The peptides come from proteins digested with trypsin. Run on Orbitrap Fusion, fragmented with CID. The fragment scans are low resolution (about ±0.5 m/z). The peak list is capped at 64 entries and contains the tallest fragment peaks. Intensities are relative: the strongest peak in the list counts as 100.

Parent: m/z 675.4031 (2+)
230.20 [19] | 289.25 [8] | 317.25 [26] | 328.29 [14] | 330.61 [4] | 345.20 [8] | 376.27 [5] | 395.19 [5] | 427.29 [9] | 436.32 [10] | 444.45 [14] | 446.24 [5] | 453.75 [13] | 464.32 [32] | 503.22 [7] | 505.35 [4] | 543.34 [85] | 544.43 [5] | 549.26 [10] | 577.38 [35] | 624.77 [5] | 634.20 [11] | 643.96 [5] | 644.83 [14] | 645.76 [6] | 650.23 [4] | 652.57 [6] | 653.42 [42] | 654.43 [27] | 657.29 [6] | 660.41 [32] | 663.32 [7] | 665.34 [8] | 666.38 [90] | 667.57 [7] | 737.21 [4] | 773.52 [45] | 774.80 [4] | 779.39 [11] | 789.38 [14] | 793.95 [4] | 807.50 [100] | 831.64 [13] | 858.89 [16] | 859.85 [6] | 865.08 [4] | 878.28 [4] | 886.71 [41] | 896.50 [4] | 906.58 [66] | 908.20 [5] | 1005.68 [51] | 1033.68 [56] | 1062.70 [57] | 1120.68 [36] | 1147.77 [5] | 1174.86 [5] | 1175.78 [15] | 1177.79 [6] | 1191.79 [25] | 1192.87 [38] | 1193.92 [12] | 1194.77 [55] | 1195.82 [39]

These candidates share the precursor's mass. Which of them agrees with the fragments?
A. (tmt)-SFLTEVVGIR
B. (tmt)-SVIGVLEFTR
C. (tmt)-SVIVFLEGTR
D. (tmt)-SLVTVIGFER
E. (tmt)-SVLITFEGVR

(A)
A count of matched b and y ions gives 14 for A, 4 for B, 3 for C, 3 for D and 3 for E.

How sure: near certain, 99%
Fragment matches: 807.50 is b5 | 666.38 is prec-H2O^2+ | 543.34 is y5 | 906.58 is b6 | 1062.70 is b8 | 1033.68 is y9 | 1005.68 is b7 | 773.52 is y7 | 886.71 is y8 | 577.38 is b3 | 660.41 is b4-H2O | 464.32 is b2 | 317.25 is b1 | 1175.78 is b9 | 328.29 is y3-NH3 | 444.45 is y4 | 436.32 is a2 | 427.29 is y4-NH3 | 345.20 is y3 | 289.25 is a1 | 446.24 is b2-H2O | 1147.77 is a9 | 544.43 is y5 isotope